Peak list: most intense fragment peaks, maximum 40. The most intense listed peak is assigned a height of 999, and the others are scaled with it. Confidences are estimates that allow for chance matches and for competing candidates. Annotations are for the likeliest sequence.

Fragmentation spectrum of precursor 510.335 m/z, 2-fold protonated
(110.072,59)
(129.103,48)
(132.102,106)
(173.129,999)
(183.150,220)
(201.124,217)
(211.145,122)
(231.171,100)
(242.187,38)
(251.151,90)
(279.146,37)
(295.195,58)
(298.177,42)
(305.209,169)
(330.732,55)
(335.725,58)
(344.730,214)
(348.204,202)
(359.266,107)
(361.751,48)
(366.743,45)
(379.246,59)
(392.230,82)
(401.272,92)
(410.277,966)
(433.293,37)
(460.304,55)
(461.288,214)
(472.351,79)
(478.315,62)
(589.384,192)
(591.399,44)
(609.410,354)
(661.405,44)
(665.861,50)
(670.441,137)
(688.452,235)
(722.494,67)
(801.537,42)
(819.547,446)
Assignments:
* 132.102 = y1 +L
* 231.171 = y2 +V
* 359.266 = y3 +K
* 472.351 = y4 +I
* 609.410 = y5 +H
* 305.209 = y5²⁺
* 722.494 = y6 +I
* 361.751 = y6²⁺
* 819.547 = y7 +P
* 410.277 = y7²⁺
* 201.124 = b2 +SL
* 298.177 = b3 +P
* 661.405 = b6 +IHI
* 173.129 = a2
* 183.150 = internal LP-CO
* 211.145 = internal LP
* 242.187 = internal IK
* 251.151 = internal IH
* 348.204 = internal PIH
* 379.246 = internal HIK
* 461.288 = internal LPIH
* 478.315 = internal HIKV
* 589.384 = internal PIHIK
* 688.452 = internal PIHIKV
* 110.072 = imm. H
Possible sequences: {"SLPIHIKVL": "99%"}
Mods: none | Chemical formula: C49H86N12O11 | Intensity explained: 83% | Precursor neutral mass: 1018.655 Da | Stretches of unproven order: S1-L2

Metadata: organism=Homo sapiens. The proteins were cleaved with chymotrypsin. For these spectra the fragmentation method was HCD.